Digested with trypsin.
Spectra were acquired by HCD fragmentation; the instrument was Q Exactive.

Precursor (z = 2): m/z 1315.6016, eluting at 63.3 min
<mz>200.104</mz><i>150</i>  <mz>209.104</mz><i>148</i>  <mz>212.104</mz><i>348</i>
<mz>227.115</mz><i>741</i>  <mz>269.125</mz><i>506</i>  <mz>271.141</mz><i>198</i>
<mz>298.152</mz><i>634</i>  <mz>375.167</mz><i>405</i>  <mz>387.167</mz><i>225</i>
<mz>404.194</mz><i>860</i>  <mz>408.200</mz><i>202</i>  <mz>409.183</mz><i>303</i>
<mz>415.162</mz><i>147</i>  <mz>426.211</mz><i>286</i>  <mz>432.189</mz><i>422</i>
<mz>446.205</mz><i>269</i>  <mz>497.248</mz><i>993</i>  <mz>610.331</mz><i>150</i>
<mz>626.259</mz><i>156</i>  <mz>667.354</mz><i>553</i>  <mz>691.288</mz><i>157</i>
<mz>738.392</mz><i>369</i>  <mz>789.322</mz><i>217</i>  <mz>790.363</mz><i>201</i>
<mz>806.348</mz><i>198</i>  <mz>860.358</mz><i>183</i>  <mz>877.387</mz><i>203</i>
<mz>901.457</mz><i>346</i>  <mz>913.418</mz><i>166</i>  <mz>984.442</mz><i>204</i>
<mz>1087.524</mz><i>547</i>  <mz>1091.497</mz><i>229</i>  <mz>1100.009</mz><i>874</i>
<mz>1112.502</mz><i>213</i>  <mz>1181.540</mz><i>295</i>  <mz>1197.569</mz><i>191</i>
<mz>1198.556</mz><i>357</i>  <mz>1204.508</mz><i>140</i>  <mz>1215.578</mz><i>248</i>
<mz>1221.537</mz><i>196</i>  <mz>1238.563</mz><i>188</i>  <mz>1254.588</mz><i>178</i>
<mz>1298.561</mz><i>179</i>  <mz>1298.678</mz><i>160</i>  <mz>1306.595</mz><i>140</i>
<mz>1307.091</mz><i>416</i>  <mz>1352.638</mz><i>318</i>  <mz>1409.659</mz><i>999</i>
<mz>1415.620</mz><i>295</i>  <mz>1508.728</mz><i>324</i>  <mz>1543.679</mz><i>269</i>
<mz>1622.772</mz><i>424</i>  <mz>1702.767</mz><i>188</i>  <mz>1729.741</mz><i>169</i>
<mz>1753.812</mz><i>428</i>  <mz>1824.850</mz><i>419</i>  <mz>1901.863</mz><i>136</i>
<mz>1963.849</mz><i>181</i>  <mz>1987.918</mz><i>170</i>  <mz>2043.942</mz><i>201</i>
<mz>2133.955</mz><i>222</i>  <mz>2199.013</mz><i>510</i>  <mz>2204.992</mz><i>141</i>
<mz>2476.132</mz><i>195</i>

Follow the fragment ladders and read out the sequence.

Converting the precursor at m/z 1315.6016 (2+) to neutral mass gives 2629.189 Da.

y series, read from the C-terminus, starting from water plus a proton (19.018):
y2 227.115: +208.097 = a gap consistent with A + H
y3 298.152: +71.037 = A
y4 426.211: +128.059 = Q
y5 497.248: +71.037 = A
y6 610.331: +113.083 = L/I
y7 667.354: +57.023 = G
y8 738.392: +71.038 = A
y9 901.457: +163.065 = Y
y 1087.524: +186.067 = a gap consistent with W, or A + D, or E + G
y 1215.578: +128.054 = Q
y 1352.638: +137.060 = H
y 1409.659: +57.021 = G
y 1508.728: +99.069 = V
y 1622.772: +114.044 = N
y 1753.812: +131.040 = M
y 1824.850: +71.038 = A
y 1987.918: +163.068 = Y
y 2199.013: +211.095 = a gap consistent with N + P
y 2476.132: +277.119 = a gap consistent with N + Y
Last y ion to whole peptide (MH+): 154.06 = a gap consistent with G + P

b series read N-terminus first; origin at a proton (1.007):
b 269.125: +268.118 = a gap consistent with H + M
b 432.189: +163.064 = Y
b 806.348: +374.159 = residues left unassigned
b 877.387: +71.039 = A
b 1221.537: +344.150 = residues left unassigned
b 1415.620: +194.083 = a gap consistent with G + H
b 1543.679: +128.059 = Q
b 1729.741: +186.062 = a gap consistent with W, or A + D, or E + G
b 1963.849: +234.108 = a gap consistent with A + Y, or F + S, or H + P
b 2133.955: +170.106 = a gap consistent with A + V, or G + L/I
b 2204.992: +71.037 = A

The complement of y 2476.132 lies 114.05 from b 269.125: N

Combined: {154.06}NY{211.095}YAMNVGHQ{186.062}YAGLAQA{208.097}. These steps give only the mass of each gap. I and L are not distinguished.

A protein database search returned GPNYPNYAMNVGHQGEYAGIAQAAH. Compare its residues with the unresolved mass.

154.06 Da is GP, whose residues add up to 154.074.
211.095 Da is PN, whose residues add up to 211.096.
186.062 Da is GE, whose residues add up to 186.064.
208.097 Da is AH, whose residues add up to 208.096.
Its calculated mass is 2629.177 Da, and the precursor gives 2629.189.

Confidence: high
What each peak is: 200.104 (internal AQ) | 209.104 (y2-18) | 212.104 (internal PN) | 227.115 (y2) | 269.125 (b3) | 271.141 (internal NVG) | 298.152 (y3) | 375.167 (internal PNY) | 404.194 (a4) | 408.200 (y4-18) | 409.183 (y4-17) | 415.162 (b4-17) | 426.211 (y4) | 432.189 (b4) | 446.205 (internal PNYA) | 497.248 (y5) | 610.331 (y6) | 626.259 (b6-17) | 667.354 (y7) | 691.288 (internal PNYAMN) | 738.392 (y8) | 789.322 (b7-17) | 806.348 (b7) | 860.358 (b8-17) | 877.387 (b8) | 901.457 (y9) | 1087.524 (y11) | 1091.497 (y21-17^2) | 1100.009 (y21^2) | 1181.540 (y22^2) | 1197.569 (y12-18) | 1198.556 (y12-17) | 1204.508 (b11-17) | 1215.578 (y12) | 1221.537 (b11) | 1238.563 (y23^2) | 1306.595 (precursor-18^2) | 1307.091 (precursor-17^2) | 1352.638 (y13) | 1409.659 (y14) | 1415.620 (b13) | 1508.728 (y15) | 1543.679 (b14) | 1622.772 (y16) | 1729.741 (b16) | 1753.812 (y17) | 1824.850 (y18) | 1963.849 (b18) | 1987.918 (y19) | 2133.955 (b20) | 2199.013 (y21) | 2204.992 (b21) | 2476.132 (y23)